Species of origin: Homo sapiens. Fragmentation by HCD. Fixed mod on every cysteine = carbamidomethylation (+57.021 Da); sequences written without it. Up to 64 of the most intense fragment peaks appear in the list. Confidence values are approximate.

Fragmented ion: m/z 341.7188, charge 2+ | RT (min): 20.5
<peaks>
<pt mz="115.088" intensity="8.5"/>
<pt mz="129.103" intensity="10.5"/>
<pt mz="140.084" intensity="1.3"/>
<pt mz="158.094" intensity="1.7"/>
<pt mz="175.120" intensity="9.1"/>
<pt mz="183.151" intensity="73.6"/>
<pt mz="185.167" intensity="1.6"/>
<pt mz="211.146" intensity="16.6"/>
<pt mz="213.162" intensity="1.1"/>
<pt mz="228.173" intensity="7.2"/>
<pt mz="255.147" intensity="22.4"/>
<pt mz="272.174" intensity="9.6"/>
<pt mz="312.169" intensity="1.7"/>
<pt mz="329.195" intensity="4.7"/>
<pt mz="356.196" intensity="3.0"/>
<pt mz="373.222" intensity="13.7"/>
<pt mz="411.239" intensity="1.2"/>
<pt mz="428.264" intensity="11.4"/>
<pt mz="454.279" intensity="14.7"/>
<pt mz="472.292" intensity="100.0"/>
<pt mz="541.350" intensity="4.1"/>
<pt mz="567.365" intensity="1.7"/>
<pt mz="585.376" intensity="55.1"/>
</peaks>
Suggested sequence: PIVTPR (70%); or PLVTPR (30%)
I/L variants: identical fragment masses.
Peak annotations under the best match:
- 158.094: y1-NH3
- 175.120: y1
- 183.151: a2
- 185.167: int. IV-CO
- 211.146: b2
- 213.162: int. IV
- 255.147: y2-NH3
- 272.174: y2
- 356.196: y3-NH3
- 373.222: y3
- 454.279: y4-H2O
- 472.292: y4
- 567.365: y5-H2O
- 585.376: y5